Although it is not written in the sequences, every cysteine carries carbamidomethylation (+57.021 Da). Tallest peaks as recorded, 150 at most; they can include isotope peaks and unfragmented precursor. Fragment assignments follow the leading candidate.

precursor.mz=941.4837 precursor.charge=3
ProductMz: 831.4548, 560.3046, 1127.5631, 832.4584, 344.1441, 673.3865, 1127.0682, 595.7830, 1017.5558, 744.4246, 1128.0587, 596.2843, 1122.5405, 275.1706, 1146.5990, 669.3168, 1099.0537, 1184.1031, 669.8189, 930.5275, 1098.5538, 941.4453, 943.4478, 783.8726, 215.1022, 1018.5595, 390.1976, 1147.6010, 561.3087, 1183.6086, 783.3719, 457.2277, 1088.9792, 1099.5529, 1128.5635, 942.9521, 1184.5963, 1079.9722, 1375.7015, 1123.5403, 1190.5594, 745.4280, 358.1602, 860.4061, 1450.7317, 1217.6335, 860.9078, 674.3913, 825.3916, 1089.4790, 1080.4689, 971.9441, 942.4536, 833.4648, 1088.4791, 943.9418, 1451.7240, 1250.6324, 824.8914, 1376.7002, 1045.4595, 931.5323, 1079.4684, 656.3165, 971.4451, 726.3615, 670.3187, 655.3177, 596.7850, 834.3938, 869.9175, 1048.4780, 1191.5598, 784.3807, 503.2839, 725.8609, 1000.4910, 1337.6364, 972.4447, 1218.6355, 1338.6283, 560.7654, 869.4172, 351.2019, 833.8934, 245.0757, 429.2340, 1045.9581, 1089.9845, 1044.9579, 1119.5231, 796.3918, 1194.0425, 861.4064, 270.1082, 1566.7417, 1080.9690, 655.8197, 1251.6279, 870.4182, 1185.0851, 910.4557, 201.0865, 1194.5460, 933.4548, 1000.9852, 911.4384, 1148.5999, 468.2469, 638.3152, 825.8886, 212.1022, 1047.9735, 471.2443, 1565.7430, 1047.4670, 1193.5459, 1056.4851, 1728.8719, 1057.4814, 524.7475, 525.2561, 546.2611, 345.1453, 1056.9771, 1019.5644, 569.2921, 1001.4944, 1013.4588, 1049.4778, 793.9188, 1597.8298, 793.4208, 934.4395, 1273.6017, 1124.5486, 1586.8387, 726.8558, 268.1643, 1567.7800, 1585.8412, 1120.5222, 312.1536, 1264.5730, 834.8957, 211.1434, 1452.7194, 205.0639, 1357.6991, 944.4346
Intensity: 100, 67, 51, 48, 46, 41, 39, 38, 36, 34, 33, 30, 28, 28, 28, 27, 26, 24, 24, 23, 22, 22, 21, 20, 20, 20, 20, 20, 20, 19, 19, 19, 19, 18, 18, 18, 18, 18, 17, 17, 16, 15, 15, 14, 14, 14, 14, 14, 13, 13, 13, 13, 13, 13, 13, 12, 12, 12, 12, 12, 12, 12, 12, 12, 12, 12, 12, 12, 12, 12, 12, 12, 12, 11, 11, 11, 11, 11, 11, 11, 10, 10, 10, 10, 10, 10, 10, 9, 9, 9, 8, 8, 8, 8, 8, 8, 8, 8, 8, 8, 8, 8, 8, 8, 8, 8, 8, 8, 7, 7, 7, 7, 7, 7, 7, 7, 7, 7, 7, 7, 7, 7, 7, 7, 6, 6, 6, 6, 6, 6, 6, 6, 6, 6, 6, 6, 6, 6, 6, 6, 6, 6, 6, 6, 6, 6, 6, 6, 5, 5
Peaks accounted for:
mz,ion
1127.5631,y22^2 iso1
344.1441,b3
1127.0682,y22^2
1128.0587,y22^2 iso2
1122.5405,y11
1099.0537,y21^2 iso1
1184.1031,y23^2 iso1
1098.5538,y21^2
215.1022,b2
1183.6086,y23^2
457.2277,b4
1099.5529,y21^2 iso2
1128.5635,y22^2 iso3
1184.5963,y23^2 iso2
1123.5403,y11 iso1
1450.7317,y14
1451.7240,y14 iso1
1250.6324,y12
1000.4910,y19^2
429.2340,a4
1251.6279,y12 iso1
910.4557,y9
1000.9852,y19^2 iso1
468.2469,y4
1728.8719,y16
345.1453,b3 iso1
1001.4944,y19^2 iso2
1597.8298,y15
1124.5486,y11 iso2
1452.7194,y14 iso2
ID: VDEILGPVN[+0.9840]GVMFTVKPDTGVNASSFK
Certainty: 95%
Other possibilities: none found
Formula: C126H200N30O41S | Theoretical neutral mass: 2821.4208 Da | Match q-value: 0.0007 | Source protein: H/ACA ribonucleoprotein complex subunit (Esi_0112_0078, D8LD14) | Order taken from the database: V1-D2, P7-V8, N9-V11, T14-V15, P17-D18, T19-A23, S24-K27

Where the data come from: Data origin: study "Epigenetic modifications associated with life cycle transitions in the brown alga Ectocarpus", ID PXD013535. The sample under study is from Ectocarpus siliculosus. Conditions of this sample: strain: Ec32; material: histones from isolated nuclei; extract: acid-extracted histones, SDS-PAGE gel band, protease digest. The peptides result from digestion with trypsin. The measurements used Q Exactive HF-X as the mass spectrometer and HCD for fragmentation.